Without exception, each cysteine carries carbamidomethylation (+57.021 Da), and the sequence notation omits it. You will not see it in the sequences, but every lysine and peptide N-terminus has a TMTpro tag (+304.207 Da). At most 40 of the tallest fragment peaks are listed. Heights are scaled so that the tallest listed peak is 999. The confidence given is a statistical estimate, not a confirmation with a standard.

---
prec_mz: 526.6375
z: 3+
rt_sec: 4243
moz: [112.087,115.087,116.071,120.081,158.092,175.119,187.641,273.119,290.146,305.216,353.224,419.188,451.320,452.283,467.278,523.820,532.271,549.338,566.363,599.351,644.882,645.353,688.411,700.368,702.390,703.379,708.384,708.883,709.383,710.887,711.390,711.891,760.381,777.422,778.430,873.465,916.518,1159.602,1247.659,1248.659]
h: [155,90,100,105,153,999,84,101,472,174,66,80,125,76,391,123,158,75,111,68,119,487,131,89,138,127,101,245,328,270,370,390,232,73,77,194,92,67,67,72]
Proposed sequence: PFRLDLLEDR
ID confidence: 0.99
Molecular formula: C65[13C]7H117N17[15N]2O20
Precursor mass error: +0.6 ppm
Share of listed intensity explained: 61%
Bond coverage: 8 of 9
Taxon: Homo sapiens
Precursor neutral mass: 1576.891 Da
Order not shown by the fragments: P1-F2
Peak labels:
mz,ion
112.087,immonium R-NH3
120.081,immonium F
158.092,y1-NH3+
175.119,y1+
273.119,y2-NH3+
290.146,y2+
305.216,cleaved tag
353.224,b3++
419.188,y3+
467.278,b5++
523.820,b6++
532.271,y4+
549.338,b2+
644.882,b8++
645.353,y5+
688.411,b3-NH3+
702.390,b9++
760.381,y6+
873.465,y7+
916.518,b5-NH3+
1159.602,y9-NH3+

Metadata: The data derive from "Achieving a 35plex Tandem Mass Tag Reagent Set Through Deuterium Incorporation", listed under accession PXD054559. Biological source: Homo sapiens. Proteolytic enzyme: trypsin. The technique used to fragment the peptides was HCD.